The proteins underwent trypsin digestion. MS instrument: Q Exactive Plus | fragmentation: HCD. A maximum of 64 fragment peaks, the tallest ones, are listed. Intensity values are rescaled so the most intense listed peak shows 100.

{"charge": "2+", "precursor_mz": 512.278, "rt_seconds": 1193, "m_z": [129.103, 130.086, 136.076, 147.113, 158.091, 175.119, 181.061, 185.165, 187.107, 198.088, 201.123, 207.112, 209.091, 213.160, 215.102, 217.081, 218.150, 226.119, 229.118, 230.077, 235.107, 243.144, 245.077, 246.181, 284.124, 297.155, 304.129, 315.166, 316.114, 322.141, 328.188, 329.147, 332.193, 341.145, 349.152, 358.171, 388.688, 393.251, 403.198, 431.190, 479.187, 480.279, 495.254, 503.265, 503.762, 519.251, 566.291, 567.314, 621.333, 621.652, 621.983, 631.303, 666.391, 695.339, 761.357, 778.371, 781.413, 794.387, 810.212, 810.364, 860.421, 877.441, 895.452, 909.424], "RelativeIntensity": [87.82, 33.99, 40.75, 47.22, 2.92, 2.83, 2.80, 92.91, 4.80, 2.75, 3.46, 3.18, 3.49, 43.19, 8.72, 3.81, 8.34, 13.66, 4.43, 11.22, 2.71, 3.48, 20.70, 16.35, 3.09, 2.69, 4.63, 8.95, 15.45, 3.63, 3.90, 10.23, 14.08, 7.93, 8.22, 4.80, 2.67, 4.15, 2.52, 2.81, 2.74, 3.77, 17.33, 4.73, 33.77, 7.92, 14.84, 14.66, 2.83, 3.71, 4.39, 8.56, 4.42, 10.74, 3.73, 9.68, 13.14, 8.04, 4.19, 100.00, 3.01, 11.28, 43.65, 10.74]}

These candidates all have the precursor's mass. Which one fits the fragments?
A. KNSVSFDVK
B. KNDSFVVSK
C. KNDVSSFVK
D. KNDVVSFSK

C
Count of matched b and y ions: 7 for A, 7 for B, 12 for C and 8 for D.

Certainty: 99%
Peak assignments:
- y1-H2O, 129.103
- y1-NH3, 130.086
- y1, 147.113
- b2-NH3, 226.119
- b2, 243.144
- y2, 246.181
- int(SSF-H2O), 304.129
- int(SSF), 322.141
- int(NDV), 329.147
- b3-NH3, 341.145
- b3, 358.171
- y3, 393.251
- y4, 480.279
- precursor-H2O++, 503.265
- precursor-NH3++, 503.762
- y5, 567.314
- b6, 631.303
- b7-NH3, 761.357
- b7, 778.371
- y7, 781.413
- b8-NH3, 860.421
- b8, 877.441
- y8, 895.452
Probable co-eluting peptide: LVDEAYNAK/2 at m/z 511.76, with b2 213.160, y2 218.150, b3 328.188, y3 332.193, y4 495.254, y5 566.291, y6 695.339, y7 810.364